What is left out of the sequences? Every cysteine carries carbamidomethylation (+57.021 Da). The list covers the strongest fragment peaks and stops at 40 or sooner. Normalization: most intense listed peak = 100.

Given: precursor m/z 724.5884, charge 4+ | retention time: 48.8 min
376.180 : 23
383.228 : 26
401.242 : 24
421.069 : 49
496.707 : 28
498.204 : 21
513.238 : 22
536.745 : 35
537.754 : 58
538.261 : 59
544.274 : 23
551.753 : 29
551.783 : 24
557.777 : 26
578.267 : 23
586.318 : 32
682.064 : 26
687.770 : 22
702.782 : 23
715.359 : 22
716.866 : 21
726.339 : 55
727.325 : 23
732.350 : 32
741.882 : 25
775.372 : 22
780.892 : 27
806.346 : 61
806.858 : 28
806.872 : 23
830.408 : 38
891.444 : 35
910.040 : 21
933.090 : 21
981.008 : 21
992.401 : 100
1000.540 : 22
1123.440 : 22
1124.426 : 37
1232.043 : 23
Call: VACLIHHQDPLFLDLMGTCHSDSTK (very likely, 90%)
Modifications: only the fixed ones
Elemental formula: C124H195N35O39S3
Monoisotopic mass: 2894.3514 Da
Error: -9.3 ppm
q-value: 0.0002
Order not fixed by the main ion series: V1-A2, C3-D9, P10-L11, F12-D14, G17-K25
Interpreted peaks:
int. FLD: 376.180
y9++: 496.707
b9++: 537.754
int. PLFLD: 586.318
y23++++: 682.064
y14++: 806.346
b14++: 830.408
y9: 992.401
y10: 1123.440

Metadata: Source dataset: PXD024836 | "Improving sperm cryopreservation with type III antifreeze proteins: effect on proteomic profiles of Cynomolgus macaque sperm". Sample details: organism: Macaca fascicularis; material: sperm. Digested with trypsin. Acquisition was done on timsTOF Pro.